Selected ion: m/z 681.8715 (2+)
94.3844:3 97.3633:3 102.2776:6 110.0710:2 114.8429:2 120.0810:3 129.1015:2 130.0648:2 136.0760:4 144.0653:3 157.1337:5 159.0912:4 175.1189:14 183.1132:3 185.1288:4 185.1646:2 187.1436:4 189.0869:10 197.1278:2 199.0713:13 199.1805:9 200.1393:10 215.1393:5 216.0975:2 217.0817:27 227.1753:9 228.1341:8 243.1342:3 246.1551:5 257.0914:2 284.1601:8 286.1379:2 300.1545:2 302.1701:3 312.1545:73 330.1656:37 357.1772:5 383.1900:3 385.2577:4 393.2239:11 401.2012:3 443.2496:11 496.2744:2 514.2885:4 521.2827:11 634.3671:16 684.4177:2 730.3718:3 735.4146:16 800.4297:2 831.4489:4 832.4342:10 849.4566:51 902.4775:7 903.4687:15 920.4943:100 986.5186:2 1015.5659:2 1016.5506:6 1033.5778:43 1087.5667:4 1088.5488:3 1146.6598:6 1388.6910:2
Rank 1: DTLLANTLQFAR (0.99)
Elemental formula: C60H99N17O19 | Monoisotopic mass: 1361.7303 Da | Explained intensity: 84% | Bonds covered: 10 of 11 | Source protein: Uncharacterized protein (Pden_0910, A1B0H7) | Protein positions: 63-74 | Stretches of unproven order: D1-T2
Annotation: 120.0810 imm F | 157.1337 internal-LA-CO | 175.1189 y(1) | 185.1288 internal-LA | 187.1436 internal-TL-CO | 189.0869 a(2) | 197.1278 internal-TL-H2O | 199.0713 b(2)-H2O | 199.1805 internal-LL-CO | 215.1393 internal-TL | 216.0975 internal-NT | 217.0817 b(2) | 227.1753 internal-LL | 246.1551 y(2) | 302.1701 a(3) | 312.1545 b(3)-H2O | 330.1656 b(3) | 393.2239 y(3) | 443.2496 b(4) | 496.2744 b(5)-H2O | 514.2885 b(5) | 521.2827 y(4) | 634.3671 y(5) | 735.4146 y(6) | 831.4489 y(7)-H2O | 832.4342 y(7)-NH3 | 849.4566 y(7) | 902.4775 y(8)-H2O | 903.4687 y(8)-NH3 | 920.4943 y(8) | 1015.5659 y(9)-H2O | 1016.5506 y(9)-NH3 | 1033.5778 y(9) | 1146.6598 y(10)

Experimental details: Organism of origin: Paracoccus denitrificans SD1. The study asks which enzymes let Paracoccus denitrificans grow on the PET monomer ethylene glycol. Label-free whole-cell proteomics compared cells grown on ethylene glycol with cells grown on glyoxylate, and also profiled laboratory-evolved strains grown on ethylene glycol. Recorded for this sample: material: cells. Cleavage enzyme: trypsin. MS/MS on Orbitrap Exploris 480, fragmentation by HCD.